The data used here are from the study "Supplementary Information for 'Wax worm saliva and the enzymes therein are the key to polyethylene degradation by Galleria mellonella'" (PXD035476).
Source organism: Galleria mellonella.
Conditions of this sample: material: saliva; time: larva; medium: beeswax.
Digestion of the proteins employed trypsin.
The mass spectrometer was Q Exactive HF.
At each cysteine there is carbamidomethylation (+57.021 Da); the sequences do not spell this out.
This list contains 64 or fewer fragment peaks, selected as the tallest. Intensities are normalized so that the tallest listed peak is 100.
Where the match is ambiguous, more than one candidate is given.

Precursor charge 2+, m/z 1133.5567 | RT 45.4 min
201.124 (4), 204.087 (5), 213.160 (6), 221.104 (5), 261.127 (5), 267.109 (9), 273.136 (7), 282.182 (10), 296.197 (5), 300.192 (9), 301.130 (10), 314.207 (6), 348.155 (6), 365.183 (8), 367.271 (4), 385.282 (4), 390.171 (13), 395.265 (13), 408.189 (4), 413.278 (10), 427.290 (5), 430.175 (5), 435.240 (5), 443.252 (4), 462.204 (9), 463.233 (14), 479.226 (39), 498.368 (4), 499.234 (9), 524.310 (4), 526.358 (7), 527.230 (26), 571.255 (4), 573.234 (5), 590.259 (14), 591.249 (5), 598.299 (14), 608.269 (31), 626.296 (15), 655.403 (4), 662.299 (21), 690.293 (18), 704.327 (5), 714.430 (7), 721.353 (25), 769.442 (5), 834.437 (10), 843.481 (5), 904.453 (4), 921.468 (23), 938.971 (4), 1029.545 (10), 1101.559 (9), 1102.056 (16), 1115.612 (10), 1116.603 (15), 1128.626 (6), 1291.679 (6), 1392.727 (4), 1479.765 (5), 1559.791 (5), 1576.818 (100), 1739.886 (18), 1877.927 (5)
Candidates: {"M[Oxidation]LEHYPSTYVWENNVVIR": 0.99}
PTMs: oxidation on M1; Share of listed intensity explained: 47%; Backbone bonds with an ion: 11 of 17; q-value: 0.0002; Taxon: Galleria mellonella; Neutral mass: 2265.099 Da; Residues the ladder does not order: M1-L2, N13-R18
Peak labels: 261.127 -> b2, 348.155 -> int. YPS, 390.171 -> b3, 430.175 -> int. EHY, 463.233 -> b4-CH4SO, 499.234 -> a4, 527.230 -> b4, 626.296 -> b5-CH4SO, 662.299 -> a5, 690.293 -> b5, 714.430 -> y6, 843.481 -> y7, 938.971 -> y15++, 1029.545 -> y8, 1101.559 -> precursor-CH4SO++, 1102.056 -> precursor-CH4SO++ 13C, 1128.626 -> y9, 1291.679 -> y10, 1392.727 -> y11, 1479.765 -> y12, 1559.791 -> y13-NH3, 1576.818 -> y13, 1739.886 -> y14